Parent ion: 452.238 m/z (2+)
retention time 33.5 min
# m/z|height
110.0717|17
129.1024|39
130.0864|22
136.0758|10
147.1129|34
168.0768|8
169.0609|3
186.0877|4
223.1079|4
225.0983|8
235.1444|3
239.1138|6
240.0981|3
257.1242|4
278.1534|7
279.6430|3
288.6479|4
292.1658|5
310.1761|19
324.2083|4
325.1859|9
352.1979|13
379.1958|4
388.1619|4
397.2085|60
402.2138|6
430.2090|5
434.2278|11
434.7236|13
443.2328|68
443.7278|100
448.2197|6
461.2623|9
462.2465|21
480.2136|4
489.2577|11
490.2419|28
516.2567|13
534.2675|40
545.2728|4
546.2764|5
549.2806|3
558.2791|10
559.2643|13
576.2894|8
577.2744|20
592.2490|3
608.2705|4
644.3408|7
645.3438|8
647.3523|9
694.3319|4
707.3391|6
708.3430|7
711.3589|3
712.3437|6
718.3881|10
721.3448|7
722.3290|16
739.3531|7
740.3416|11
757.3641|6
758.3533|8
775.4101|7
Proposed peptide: QGALHSYK, confident
Monoisotopic mass: 902.4610 Da
Protein: Exocyst complex component 8 (EXOC8, Q8IYI6)
Position in protein: 552-559
Species: Homo sapiens
Observed mass: 902.461 Da
Residues whose order the peaks leave open: none
Matched peaks:
443.7278: precursor-17^2
443.2328: precursor-18^2
397.2085: y3
534.2675: y4
129.1024: y1-18
147.1129: y1
490.2419: b5-17
130.0864: y1-17
577.2744: b6-17
310.1761: y2
110.0717: Imm-H
516.2567: y4-18
352.1979: b4-18
740.3416: b7-17
489.2577: b5-18
718.3881: y6
136.0758: Imm-Y
647.3523: y5
576.2894: b6-18
225.0983: int(HS)
168.0768: b2-18
739.3531: b7-18
775.4101: y7
757.3641: b7
239.1138: b3-18
292.1658: y2-18
257.1242: b3
186.0877: b2
379.1958: y3-18
388.1619: int(HSY)
288.6479: b6-18^2
240.0981: b3-17
169.0609: b2-17

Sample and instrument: Taxonomy: Homo sapiens. Acquired with HCD fragmentation.